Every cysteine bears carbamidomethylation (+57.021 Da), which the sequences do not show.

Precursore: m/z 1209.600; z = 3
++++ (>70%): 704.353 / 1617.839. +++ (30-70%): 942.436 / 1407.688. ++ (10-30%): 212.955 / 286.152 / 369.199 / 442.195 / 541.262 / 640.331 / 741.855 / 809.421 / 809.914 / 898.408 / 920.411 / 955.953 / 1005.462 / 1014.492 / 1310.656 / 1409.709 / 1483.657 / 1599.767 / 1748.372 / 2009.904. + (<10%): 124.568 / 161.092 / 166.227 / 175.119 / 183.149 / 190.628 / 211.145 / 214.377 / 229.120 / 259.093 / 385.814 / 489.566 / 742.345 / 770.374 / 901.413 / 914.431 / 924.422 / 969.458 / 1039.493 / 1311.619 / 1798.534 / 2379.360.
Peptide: ERPESPM[Oxidation]VPSEQVVEEAVPLPPQALTTSQDGHR [90%]
Elemental formula: C154H248N44O55S; Calculated monoisotopic mass: 3625.7682 Da; Backbone bonds with an ion: 13 of 32; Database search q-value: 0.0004; Source protein: FK506-binding protein 15 (FKBP15, Q5T1M5); Species: Homo sapiens; Residues whose order the peaks leave open: E1-R2, P3-V8, S10-V13, V14-E16, P19-L20, P22-A24, T26-D30, G31-H32
Fragment matches:
  175.119 y1
  183.149 internal PL-28
  211.145 internal PL
  229.120 internal VE
  259.093 internal EE
  286.152 b2
  369.199 y3
  442.195 internal PSEQ
  541.262 internal PSEQV
  640.331 internal PSEQVV
  704.353 y13^2+
  741.855 b13^2+
  809.421 y15^2+
  901.413 y8
  920.411 b16^2+
  924.422 b8-18
  942.436 b8
  955.953 b17^2+
  1005.462 b18^2+
  1014.492 y9
  1039.493 b9
  1310.656 y12
  1407.688 y13
  1617.839 y15

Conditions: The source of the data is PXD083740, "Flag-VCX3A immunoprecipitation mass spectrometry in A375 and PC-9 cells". This sample is of Homo sapiens origin. Nuclear extracts by sequential fractionation, anti-Flag immunoprecipitation with Protein A/G beads, acid elution, trypsin digestion; label-free DDA LC-MS/MS on Q Exactive HF Orbitrap. Conditions of this sample: material: nuclear extract; genotype: doxycycline-inducible 3xFlag-VCX3A; extract: anti-Flag immunoprecipitate. The proteins underwent trypsin digestion. Instrument: Q Exactive HF (fragmentation by HCD).